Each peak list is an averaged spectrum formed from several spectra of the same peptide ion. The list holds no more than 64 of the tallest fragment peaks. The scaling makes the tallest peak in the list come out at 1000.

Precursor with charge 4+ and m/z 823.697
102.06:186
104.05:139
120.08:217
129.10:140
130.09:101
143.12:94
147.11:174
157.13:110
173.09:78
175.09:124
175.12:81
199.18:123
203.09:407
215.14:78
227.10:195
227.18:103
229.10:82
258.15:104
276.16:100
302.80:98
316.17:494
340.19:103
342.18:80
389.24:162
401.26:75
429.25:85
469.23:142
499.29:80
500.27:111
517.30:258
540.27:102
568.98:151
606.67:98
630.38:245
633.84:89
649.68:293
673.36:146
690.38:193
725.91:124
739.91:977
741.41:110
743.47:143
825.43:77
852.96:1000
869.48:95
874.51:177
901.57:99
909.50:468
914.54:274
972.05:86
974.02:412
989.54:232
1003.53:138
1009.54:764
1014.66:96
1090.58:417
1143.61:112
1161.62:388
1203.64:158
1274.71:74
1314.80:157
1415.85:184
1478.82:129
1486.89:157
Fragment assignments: 852.96: b14++, 739.91: b12++, 1009.54: b17++, 909.50: b15++, 1090.58: y9, 974.02: b16++, 1161.62: y10, 649.68: b16+++, 517.30: y4, 630.38: y5, 989.54: y8, 120.08: b2-NH3++, 227.10: int. PE, 690.38: b11++, 102.06: E immonium, 874.51: y7, 147.11: y1, 389.24: y3, 1203.64: y21-NH3++, 568.98: b14+++, 743.47: y6, 469.23: int. PEIE, 129.10: y1-H2O, 104.05: M immonium, 1478.82: b12, 199.18: int. LI-CO, 1143.61: y10-H2O, 500.27: y4-NH3, 258.15: y2-H2O, 227.18: int. LI, 340.19: int. PEI, 540.27: int. PEIEA, 130.09: y1-NH3, 276.16: y2, 606.67: b15+++, 869.48: b7, 633.84: b10++, 499.29: y4-H2O, 173.09: int. AT, 1274.71: y11
Call: RVVEQEKPHYIVPEIEAIATDMLIQLEK, secure, 99%
Chemical formula: C148H243N37O45S; Calculated monoisotopic mass: 3290.7584 Da

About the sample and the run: The material is from Escherichia coli. Fragmentation type: HCD.